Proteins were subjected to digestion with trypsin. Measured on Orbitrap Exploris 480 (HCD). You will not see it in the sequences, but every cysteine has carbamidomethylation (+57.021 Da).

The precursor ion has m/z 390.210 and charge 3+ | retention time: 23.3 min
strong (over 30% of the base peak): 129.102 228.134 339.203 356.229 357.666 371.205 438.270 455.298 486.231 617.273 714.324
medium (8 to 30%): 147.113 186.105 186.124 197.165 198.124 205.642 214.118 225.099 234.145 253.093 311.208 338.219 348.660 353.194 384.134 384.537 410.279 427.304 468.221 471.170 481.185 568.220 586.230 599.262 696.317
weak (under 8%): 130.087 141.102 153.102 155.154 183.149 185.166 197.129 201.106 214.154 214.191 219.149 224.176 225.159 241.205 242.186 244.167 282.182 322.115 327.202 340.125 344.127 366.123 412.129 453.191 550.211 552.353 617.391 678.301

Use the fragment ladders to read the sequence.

Precursor (3+) at m/z 390.210: neutral mass 1167.608 Da.

Start at 19.018 (water plus a proton) and follow the y series from the C-terminus:
y1 147.113: +128.095 = K
y2 234.145: +87.032 = S
y3 371.205: +137.060 = H
y4 486.231: +115.026 = D
y5 617.273: +131.042 = M
y6 714.324: +97.051 = P
Whole peptide (MH+) minus the last y ion: 454.29 = an open gap

Beginning at a proton (1.007), read the b ions from the N-terminus:
b2 242.186: +241.179 = possibly K + L/I (order not shown)
b3 356.229: +114.043 = N
b4 455.298: +99.069 = V
b5 552.353: +97.055 = P

Together the steps give [gap 241.179]NVPMDHSK, with each open stretch written as its mass.

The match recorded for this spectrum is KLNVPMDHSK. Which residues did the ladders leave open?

KL accounts for the 241.179 gap (calc. 241.179).
Calculated mass 1167.607 Da; observed 1167.608 Da.

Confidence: very strong
Ions assigned: 714.324 = y6, 129.102 = y1-H2O, 617.273 = y5, 455.298 = b4, 486.231 = y4, 357.666 = y6++, 339.203 = b3-NH3, 356.229 = b3, 228.134 = int. LN, 371.205 = y3, 438.270 = b4-NH3, 186.124 = int. NV-CO, 253.093 = int. DH, 234.145 = y2, 225.099 = int. HS, 427.304 = a4, 568.220 = int. PMDHS, 353.194 = y3-H2O, 696.317 = y6-H2O, 338.219 = b3-H2O, 468.221 = y4-H2O, 481.185 = int. PMDH, 599.262 = y5-H2O, 214.118 = int. NV, 384.537 = precursor-NH3+++, 186.105 = y3++, 384.134 = int. MDH, 348.660 = y6-H2O++, 147.113 = y1, 327.202 = int. LNV, 344.127 = int. PMD, 225.159 = b2-NH3, 340.125 = int. DHS, 224.176 = b2-H2O, 242.186 = b2, 552.353 = b5, 322.115 = int. DHS-H2O, 219.149 = b4-H2O++, 197.129 = int. VP, 130.087 = y1-NH3, 214.191 = a2